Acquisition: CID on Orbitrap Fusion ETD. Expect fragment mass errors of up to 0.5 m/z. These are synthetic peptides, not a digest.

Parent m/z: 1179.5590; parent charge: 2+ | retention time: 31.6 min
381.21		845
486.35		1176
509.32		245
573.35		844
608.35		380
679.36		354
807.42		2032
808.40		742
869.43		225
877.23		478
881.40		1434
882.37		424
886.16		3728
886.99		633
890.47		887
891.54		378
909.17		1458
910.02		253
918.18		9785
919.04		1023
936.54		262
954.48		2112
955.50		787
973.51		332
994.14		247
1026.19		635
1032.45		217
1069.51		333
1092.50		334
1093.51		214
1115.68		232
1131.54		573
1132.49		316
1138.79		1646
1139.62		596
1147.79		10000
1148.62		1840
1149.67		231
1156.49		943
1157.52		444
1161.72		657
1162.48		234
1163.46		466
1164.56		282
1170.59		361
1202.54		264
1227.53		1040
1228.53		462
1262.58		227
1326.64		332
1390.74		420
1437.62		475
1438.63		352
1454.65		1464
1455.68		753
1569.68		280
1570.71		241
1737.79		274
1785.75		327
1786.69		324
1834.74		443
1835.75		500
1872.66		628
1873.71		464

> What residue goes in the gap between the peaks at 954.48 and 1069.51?
It works out to 115.03, which fits aspartate (D) (residue mass 115.03).

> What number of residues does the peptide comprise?
Number of residues: 22.

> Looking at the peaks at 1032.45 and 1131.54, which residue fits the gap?
Spacing 99.09 -> valine (V), residue mass 99.07.

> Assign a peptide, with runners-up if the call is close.
[-17.0265]-QPVSEPPADQVASDM[+15.9949]PHSPTLR, very high, 99%

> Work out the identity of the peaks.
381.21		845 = unknown
486.35		1176 = y4
509.32		245 = unknown
573.35		844 = y5
608.35		380 = unknown
679.36		354 = unknown
807.42		2032 = y7
808.40		742 = y7 isotope
869.43		225 = y16++
877.23		478 = unknown
881.40		1434 = unknown
882.37		424 = unknown
886.16		3728 = unknown
886.99		633 = unknown
890.47		887 = unknown
891.54		378 = unknown
909.17		1458 = y17-H2O++
910.02		253 = unknown
918.18		9785 = y17++
919.04		1023 = unknown
936.54		262 = unknown
954.48		2112 = y8
955.50		787 = y8 isotope
973.51		332 = unknown
994.14		247 = unknown
1026.19		635 = unknown
1032.45		217 = b10
1069.51		333 = y9
1092.50		334 = b21++
1093.51		214 = unknown
1115.68		232 = unknown
1131.54		573 = b11
1132.49		316 = b11 isotope
1138.79		1646 = unknown
1139.62		596 = unknown
1147.79		10000 = unknown
1148.62		1840 = unknown
1149.67		231 = unknown
1156.49		943 = y10
1157.52		444 = y10 isotope
1161.72		657 = unknown
1162.48		234 = unknown
1163.46		466 = unknown
1164.56		282 = unknown
1170.59		361 = parent-H2O++
1202.54		264 = b12
1227.53		1040 = y11
1228.53		462 = y11 isotope
1262.58		227 = unknown
1326.64		332 = y12
1390.74		420 = unknown
1437.62		475 = y13-NH3
1438.63		352 = y13-NH3 isotope
1454.65		1464 = y13
1455.68		753 = y13 isotope
1569.68		280 = y14
1570.71		241 = y14 isotope
1737.79		274 = y16
1785.75		327 = b17
1786.69		324 = b17 isotope
1834.74		443 = y17
1835.75		500 = y17 isotope
1872.66		628 = b18
1873.71		464 = b18 isotope